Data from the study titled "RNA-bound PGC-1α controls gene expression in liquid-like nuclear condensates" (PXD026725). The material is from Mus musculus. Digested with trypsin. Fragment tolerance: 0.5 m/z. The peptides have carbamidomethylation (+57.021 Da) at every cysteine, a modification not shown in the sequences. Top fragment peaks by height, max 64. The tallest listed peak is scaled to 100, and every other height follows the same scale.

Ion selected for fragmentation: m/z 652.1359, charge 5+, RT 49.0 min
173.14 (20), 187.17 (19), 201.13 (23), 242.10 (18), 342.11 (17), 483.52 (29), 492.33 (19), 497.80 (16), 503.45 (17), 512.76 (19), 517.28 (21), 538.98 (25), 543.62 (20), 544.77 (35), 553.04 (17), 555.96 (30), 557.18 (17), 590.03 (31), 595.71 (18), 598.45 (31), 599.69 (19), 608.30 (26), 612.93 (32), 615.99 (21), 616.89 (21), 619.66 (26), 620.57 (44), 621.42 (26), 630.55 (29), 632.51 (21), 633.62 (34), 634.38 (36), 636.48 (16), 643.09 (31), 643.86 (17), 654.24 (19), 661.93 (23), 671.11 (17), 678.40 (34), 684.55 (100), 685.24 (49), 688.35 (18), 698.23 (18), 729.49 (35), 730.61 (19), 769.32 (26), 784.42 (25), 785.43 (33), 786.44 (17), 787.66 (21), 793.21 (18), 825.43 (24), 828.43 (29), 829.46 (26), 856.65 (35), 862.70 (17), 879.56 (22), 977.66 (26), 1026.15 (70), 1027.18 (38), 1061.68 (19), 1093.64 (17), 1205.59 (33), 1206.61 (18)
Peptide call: LSTGKEAVCFIPGEGHTLQEHHVVLVEGGR
P(correct): 99%
PTMs: only the fixed ones
Elemental formula: C142H226N42O44S
Bond coverage: 11 of 29
Source protein: Small ribosomal subunit protein uS12m (Mrps12, O35680)
Position in protein: 85-114
Species: Mus musculus
Fragment matches: {"a2": 173.14, "b2": 201.13, "y9++": 483.52, "y5": 517.28, "b6-H2O": 598.45, "y6": 630.55, "b18+++": 633.62, "y19+++": 684.55, "y7": 729.49, "y7 isotope": 730.61, "y14++": 787.66, "y8": 828.43, "y18++": 977.66, "y19++": 1026.15, "b10": 1093.64}